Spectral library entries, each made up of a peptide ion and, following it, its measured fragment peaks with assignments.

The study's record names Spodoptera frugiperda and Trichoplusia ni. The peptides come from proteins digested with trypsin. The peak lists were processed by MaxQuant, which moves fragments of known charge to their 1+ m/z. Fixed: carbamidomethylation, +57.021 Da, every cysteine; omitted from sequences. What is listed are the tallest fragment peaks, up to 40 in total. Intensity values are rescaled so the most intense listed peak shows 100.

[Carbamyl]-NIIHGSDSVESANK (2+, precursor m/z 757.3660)
129.102 18 y1-H2O
147.112 5 y1
149.045 6
158.056 23 b1
168.167 4
175.119 6
204.134 5
221.084 13
226.118 6
239.095 8
243.144 7 a2
261.156 11 y2
271.139 37 b2
281.052 18
299.062 50
312.177 13
341.018 6
355.072 21
359.027 33
384.227 12 b3
388.010 4
411.244 13
415.037 26
419.226 14 y4
429.090 15
437.147 13
521.287 6 b4
535.170 7
548.264 4 y5
708.417 8
714.356 6
736.363 4
739.343 37
765.435 20
849.379 5 y8
852.472 8
993.450 50 y10
1096.528 5
1130.511 100 y11
1244.593 7
Certainty: very likely

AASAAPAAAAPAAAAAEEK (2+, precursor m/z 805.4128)
141.103 4 internal-AP-CO
143.082 5 b2
169.098 10 internal-AP
212.103 10 b3-H2O
214.118 6 internal-AAA
230.114 12 b3
240.135 19 internal-AAP
255.145 3
256.130 5
283.141 20 b4-H2O
283.177 4
301.151 20 b4
309.156 6
311.171 21 internal-AAPA
327.165 7 internal-SAAP
344.194 5 a5
354.171 6
354.217 5
372.188 10 b5
382.210 24 internal-PAAAA
453.246 13 internal-PAAAAA
476.236 5 y4
522.272 3 b7-H2O
524.280 6
547.275 5 y5
582.289 4
595.320 4
618.312 7 y6
621.337 4
689.345 7 y7
692.375 5
711.337 4
763.416 4
857.438 69 y9
928.475 23 y10
999.508 22 y11
1070.548 21 y12
1141.579 10 y13
1238.637 100 y14
1309.675 3 y15
Certainty: near certain